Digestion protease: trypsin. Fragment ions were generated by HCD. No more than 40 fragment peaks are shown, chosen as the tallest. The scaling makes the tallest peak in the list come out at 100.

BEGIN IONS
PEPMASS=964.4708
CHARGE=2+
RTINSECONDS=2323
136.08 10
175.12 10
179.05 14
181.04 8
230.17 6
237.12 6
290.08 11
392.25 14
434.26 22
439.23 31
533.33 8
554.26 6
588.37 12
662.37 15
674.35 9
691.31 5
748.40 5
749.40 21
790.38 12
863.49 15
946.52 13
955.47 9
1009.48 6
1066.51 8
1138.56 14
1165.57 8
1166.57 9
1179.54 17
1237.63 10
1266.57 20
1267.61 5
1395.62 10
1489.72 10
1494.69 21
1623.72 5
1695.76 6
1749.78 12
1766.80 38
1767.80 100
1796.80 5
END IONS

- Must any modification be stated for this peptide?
  Yep: a TMTpro tag on the N-terminus.

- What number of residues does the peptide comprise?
  Peptide length = 13 residues.

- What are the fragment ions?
  175.12 [y1 +R]; 439.23 [y3 +YT]; 554.26 [y4 +D]; 691.31 [y5 +H]; 790.38 [y6 +V]; 1179.54 [y9 +PYE]; 1266.57 [y10 +S]; 1395.62 [y11 +E]; 1494.69 [y12 +V]; 434.26 [b1 +(tmtpro)-E]; 533.33 [b2 +V]; 662.37 [b3 +E]; 749.40 [b4 +S]; 1138.56 [b7 +PYE]; 1237.63 [b8 +V]; 1489.72 [b10 +HD]; 955.47 [parent-H2O 2+]; 136.08 [Y immonium]

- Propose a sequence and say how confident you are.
    (tmtpro)-EVESPYEVHDYTR - 99%

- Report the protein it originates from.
  GRB10-interacting GYF protein 2 (Gigyf2, Q6Y7W8), residues 1169 to 1181.